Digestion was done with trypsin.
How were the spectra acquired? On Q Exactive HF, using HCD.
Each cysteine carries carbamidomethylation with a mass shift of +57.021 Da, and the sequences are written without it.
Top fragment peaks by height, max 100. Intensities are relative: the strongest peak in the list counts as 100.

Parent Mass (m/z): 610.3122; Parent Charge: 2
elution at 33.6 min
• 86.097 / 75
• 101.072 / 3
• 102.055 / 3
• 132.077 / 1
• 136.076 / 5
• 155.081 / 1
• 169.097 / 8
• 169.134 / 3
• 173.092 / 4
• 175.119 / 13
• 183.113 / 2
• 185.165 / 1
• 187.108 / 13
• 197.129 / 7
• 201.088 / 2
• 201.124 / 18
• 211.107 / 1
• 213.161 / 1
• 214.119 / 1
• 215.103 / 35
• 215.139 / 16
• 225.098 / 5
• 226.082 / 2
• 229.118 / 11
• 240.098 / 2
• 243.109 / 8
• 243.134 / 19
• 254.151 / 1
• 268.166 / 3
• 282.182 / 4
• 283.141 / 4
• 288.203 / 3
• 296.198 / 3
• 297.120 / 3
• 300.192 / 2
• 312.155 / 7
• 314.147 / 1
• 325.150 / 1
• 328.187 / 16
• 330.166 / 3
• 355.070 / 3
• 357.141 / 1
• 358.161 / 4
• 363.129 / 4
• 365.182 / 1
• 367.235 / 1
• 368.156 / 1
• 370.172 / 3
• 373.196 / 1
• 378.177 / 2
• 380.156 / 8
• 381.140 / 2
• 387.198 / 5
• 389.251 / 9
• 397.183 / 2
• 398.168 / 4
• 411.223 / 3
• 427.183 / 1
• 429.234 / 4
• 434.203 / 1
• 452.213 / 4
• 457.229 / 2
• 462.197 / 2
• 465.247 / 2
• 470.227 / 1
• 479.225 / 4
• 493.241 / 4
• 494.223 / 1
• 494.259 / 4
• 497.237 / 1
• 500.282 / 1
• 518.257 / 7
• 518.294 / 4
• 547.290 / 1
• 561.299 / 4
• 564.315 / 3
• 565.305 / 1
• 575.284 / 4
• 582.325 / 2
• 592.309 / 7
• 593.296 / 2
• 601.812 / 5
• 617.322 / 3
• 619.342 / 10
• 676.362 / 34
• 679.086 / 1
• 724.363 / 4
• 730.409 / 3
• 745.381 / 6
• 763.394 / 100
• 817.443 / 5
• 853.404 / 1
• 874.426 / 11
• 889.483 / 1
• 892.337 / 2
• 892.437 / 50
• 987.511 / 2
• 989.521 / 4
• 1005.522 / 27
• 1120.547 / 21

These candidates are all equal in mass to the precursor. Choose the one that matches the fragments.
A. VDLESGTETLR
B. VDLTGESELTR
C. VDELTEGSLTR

The answer is A. Matching b and y ions: 13 for A, 9 for B and 7 for C.

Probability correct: 99%
Fragment matches: {"y7+": 763.394, "imm. L/I": 86.097, "y8+": 892.437, "b2+": 215.103, "y6+": 676.362, "y9+": 1005.522, "y10+": 1120.547, "int(LE)": 243.134, "int(DL-CO)": 201.124, "b3+": 328.187, "int(TL)": 215.139, "a2+": 187.108, "y1+": 175.119, "y8-H2O+": 874.426, "int(DL)": 229.118, "y5+": 619.342, "y3+": 389.251, "int(LES-H2O)": 312.155, "int(TL-H2O)": 197.129, "y7-H2O+": 745.381, "y9-H2O++": 494.259, "y4+": 518.294, "int(DLE)": 358.161, "a4+": 429.234, "y2+": 288.203, "imm. E": 102.055, "int(LES)": 330.166, "b4+": 457.229, "y9-H2O+": 987.511, "a3+": 300.192, "y7-H2O++": 373.196, "y4-H2O+": 500.282}